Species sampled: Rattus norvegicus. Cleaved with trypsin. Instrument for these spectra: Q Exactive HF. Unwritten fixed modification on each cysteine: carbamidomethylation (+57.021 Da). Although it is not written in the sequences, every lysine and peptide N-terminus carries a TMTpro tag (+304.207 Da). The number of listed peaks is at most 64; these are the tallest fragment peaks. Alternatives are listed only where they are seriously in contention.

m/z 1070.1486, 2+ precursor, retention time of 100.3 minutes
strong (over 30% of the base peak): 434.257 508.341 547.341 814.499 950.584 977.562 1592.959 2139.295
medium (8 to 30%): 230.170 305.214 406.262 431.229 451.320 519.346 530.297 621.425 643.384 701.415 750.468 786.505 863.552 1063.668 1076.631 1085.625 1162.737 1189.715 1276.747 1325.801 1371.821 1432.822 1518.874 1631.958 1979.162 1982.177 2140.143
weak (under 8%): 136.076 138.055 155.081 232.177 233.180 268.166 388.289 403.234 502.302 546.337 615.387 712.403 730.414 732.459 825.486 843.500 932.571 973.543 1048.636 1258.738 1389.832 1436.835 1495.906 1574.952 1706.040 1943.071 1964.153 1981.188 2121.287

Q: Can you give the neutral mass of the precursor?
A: It comes to 2138.283 Da, via (m/z − 1.00728) × 2.

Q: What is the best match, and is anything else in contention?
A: EIPGIYVLSLEIGK
Probability correct: 0.99
Other contenders: none in contention

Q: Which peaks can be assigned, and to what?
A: 547.34 -> b2 | 434.26 -> b1 | 2139.30 -> prec | 1592.96 -> y12 | 508.34 -> y2 | 814.50 -> b5 | 950.58 -> y6 | 977.56 -> b6 | 1076.63 -> b7 | 621.43 -> y3 | 1063.67 -> y7 | 750.47 -> y4 | 519.35 -> a2 | 1325.80 -> y9 | 1189.72 -> b8 | 451.32 -> y1 | 701.42 -> b4 | 1518.87 -> b11 | 1162.74 -> y8 | 863.55 -> y5 | 643.38 -> PGIYVL internal | 530.30 -> PGIYV internal | 786.51 -> a5 | 305.21 -> cleaved tag | 1276.75 -> b9 | 406.26 -> a1 | 1631.96 -> b12 | 1371.82 -> b10-H2O | 431.23 -> PGIY internal | 1706.04 -> y13 | 1258.74 -> b9-H2O | 268.17 -> IPG internal | 136.08 -> imm(Y) | 1574.95 -> y12-H2O | 732.46 -> y4-H2O | 1389.83 -> b10 | 1495.91 -> y11 | 932.57 -> y6-H2O | 155.08 -> PG internal | 1048.64 -> a7